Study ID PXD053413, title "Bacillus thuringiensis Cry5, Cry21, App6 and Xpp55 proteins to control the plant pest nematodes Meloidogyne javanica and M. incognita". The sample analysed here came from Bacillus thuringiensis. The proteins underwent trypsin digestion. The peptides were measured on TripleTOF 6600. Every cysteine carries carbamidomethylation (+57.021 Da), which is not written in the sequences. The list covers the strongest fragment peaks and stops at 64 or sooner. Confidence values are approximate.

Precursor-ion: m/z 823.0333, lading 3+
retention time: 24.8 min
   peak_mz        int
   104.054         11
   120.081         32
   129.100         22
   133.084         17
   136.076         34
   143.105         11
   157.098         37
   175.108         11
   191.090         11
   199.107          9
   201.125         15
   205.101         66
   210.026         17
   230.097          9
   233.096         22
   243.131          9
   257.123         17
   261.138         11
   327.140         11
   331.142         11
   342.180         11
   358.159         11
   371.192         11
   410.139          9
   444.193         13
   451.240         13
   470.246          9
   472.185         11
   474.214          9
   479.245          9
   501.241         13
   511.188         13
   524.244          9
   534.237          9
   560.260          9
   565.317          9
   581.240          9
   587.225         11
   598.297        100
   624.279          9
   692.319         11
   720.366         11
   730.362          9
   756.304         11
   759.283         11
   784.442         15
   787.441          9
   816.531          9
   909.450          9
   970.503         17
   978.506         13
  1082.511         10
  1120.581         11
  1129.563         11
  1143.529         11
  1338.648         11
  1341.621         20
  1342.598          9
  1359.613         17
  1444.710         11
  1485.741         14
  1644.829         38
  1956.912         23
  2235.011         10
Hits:
  TMYDPCDVFHFQQSIPPFHT (confidence 90%)
Formula: C113H155N27O32S2 | Calculated mass: 2466.0773 Da | Error: +0.3 ppm | Intensity explained: 42% | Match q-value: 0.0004 | Measured neutral mass: 2466.078 Da
Fragment matches: 104.054 [imm(M)], 120.081 [imm(F)], 136.076 [imm(Y)], 205.101 [a2], 233.096 [b2], 257.123 [y2], 342.180 [internal PPF], 410.139 [internal MYD], 472.185 [internal PCDV], 501.241 [y4], 511.188 [b4], 560.260 [internal FHFQ], 598.297 [y5], 909.450 [y8-NH3], 1338.648 [y11], 1485.741 [y12], 1956.912 [y16], 2235.011 [y18]